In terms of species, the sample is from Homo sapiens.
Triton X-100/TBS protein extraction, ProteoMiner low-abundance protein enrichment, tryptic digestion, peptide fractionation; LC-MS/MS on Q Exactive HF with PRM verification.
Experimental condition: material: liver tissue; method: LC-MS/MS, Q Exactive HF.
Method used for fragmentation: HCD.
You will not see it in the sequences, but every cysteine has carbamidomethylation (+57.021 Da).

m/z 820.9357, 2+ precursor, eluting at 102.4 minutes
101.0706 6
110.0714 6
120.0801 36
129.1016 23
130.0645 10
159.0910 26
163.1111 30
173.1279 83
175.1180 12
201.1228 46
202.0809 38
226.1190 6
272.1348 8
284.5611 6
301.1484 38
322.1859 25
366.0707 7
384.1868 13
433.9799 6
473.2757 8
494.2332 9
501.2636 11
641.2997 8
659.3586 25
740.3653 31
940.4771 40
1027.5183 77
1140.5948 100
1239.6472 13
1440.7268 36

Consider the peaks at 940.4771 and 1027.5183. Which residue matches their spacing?
gap=87.0412; residue=serine (S); residue mass=87.0320

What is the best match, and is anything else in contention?
TVSNVISSIVFGDRF, probability 99%

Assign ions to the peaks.
imm(F) 120.0801, a2 173.1279, b2 201.1228, internal-SN 202.0809, internal-DR 272.1348, internal-VSN 301.1484, y2 322.1859, b4-H2O 384.1868, y4 494.2332, b5 501.2636, y5 641.2997, y6 740.3653, y8 940.4771, y9 1027.5183, y10 1140.5948, y11 1239.6472, y13 1440.7268